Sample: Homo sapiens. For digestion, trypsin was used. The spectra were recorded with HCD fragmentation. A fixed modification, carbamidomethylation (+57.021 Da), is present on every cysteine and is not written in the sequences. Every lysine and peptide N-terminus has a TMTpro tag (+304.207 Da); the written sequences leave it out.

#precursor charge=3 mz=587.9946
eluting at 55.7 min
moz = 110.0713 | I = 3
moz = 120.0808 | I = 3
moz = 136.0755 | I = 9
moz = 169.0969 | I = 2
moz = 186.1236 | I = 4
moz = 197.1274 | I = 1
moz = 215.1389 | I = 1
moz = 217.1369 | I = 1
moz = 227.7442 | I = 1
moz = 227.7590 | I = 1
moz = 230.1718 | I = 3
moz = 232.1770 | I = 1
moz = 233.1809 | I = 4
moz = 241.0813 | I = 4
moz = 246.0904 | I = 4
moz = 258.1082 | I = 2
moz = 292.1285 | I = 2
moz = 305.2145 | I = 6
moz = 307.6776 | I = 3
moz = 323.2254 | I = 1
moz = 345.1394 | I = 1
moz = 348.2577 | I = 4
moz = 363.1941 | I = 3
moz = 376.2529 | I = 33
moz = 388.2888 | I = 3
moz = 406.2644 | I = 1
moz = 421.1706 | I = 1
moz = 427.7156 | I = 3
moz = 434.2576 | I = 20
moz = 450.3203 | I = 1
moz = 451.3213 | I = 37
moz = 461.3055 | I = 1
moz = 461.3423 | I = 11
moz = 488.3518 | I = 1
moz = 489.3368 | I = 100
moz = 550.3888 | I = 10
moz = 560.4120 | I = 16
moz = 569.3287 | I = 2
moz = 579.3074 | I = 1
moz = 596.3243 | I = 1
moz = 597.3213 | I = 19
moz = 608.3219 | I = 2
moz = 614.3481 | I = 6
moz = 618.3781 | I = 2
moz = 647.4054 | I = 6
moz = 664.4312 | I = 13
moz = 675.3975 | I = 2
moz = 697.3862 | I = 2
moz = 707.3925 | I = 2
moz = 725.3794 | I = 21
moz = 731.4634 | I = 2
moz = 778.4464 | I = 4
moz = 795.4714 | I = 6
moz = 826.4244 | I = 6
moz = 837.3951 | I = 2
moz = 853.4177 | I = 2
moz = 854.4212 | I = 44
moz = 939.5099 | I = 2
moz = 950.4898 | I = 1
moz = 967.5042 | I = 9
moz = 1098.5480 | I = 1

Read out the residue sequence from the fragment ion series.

Given a precursor m/z of 587.9946 and a charge of 3+, the neutral mass equals 1760.962 Da.

y series, read from the C-terminus, beginning at water plus a proton (19.018):
y1 451.3213: +432.3035 = K(+304.21)
y2 550.3888: +99.0675 = V
y3 664.4312: +114.0424 = N
y4 795.4714: +131.0402 = M
Taking the last y ion from MH+ leaves 966.50 = an unresolved gap

b series | from N-terminus | start H+ (1.007):
b1 434.2576: +433.2503 = E with the terminal +304.21
b2 597.3213: +163.0637 = Y
b3 725.3794: +128.0581 = Q
b4 854.4212: +129.0418 = E
b5 967.5042: +113.0830 = L/I
b6 1098.5480: +131.0438 = M
From the last b ion up to MH+ less water: 645.41 = an unresolved gap

The spectrum is assigned to EYQELMNVK, calculated mass 1760.963 Da. The ladders do not distinguish L from I.

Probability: 99%
Annotated peaks: imm. Y 136.0755, int MN 246.0904, int QE 258.1082, int YQ 292.1285, whole tag 305.2145, a(1) 406.2644, int YQE 421.1706, b(1) 434.2576, y(1) 451.3213, y(2) 550.3888, a(2) 569.3287, b(2)-18 579.3074, b(2) 597.3213, y(3)-17 647.4054, y(3) 664.4312, a(3) 697.3862, b(3) 725.3794, y(4)-17 778.4464, y(4) 795.4714, a(4) 826.4244, b(4)-17 837.3951, b(4) 854.4212, a(5) 939.5099, b(5) 967.5042, b(6) 1098.5480